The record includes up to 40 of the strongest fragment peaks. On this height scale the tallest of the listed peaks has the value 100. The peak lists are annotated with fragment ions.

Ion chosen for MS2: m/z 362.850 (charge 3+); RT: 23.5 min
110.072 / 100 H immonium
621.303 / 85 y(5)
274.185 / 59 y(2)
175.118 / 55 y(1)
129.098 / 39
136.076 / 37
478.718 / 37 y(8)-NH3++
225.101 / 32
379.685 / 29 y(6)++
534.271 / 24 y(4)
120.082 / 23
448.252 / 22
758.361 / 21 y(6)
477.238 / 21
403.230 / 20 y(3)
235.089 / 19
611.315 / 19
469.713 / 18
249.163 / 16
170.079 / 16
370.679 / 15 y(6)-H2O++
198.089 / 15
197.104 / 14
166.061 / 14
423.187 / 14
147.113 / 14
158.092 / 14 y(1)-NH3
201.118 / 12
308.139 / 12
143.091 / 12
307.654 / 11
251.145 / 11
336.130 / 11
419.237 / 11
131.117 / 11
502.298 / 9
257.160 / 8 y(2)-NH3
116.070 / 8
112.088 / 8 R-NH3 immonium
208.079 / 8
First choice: IQSHSMEVR (almost certain)
Modifications: none; Molecular formula: C44H75N15O15S; Share of listed intensity explained: 52%; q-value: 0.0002; Protein's organism: Gallus gallus; Residues the ladder does not order: I1-S3

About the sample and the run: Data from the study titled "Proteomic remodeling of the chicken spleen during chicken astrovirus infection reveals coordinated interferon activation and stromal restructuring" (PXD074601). Source species: Gallus gallus. Sample details: strain: specific-pathogen-free White Leghorn; material: spleen; time: 4 days post-infection. Enzyme used for proteolysis: trypsin. Run on Q Exactive.